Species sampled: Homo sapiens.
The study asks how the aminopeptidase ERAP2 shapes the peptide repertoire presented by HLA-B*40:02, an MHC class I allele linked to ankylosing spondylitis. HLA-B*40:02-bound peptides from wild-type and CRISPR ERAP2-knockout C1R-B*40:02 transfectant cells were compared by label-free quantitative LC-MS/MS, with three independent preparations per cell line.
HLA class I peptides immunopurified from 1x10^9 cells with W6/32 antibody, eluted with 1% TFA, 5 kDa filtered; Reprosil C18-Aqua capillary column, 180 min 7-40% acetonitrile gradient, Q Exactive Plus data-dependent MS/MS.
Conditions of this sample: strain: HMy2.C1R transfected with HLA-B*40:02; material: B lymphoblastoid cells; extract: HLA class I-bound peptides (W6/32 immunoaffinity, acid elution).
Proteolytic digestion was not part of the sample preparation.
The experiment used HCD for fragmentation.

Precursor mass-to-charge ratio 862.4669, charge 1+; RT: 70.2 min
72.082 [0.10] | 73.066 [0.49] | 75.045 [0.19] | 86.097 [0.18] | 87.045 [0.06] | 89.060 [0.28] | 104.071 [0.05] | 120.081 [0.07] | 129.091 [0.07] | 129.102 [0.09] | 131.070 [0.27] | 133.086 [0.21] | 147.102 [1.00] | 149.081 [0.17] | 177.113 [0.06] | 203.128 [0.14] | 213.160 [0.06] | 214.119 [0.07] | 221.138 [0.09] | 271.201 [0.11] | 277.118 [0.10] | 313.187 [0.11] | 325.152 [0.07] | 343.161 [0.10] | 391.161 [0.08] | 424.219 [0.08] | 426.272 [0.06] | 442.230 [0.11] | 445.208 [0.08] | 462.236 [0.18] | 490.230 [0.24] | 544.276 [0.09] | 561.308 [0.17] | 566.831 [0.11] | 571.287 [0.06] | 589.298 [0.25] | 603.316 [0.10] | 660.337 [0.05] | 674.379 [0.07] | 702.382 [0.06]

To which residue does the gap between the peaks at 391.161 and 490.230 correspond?
That is a gap of 99.069, so it matches valine (V) (residue mass 99.068).

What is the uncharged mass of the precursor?
The expression (m/z − 1.00728) × 1 evaluates to 861.460 Da.

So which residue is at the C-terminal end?
Alanine [A].

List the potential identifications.
* FEGGVVIAA (confident, 99%)

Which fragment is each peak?
immonium V: 72.082
immonium L/I: 86.097
immonium F: 120.081
b2: 277.118
b4: 391.161
a5: 462.236
b5: 490.230
b6-H2O: 571.287
b6: 589.298
b7: 702.382

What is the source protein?
Proteasome subunit beta type-4 (PSMB4, P28070), residues 61 to 69.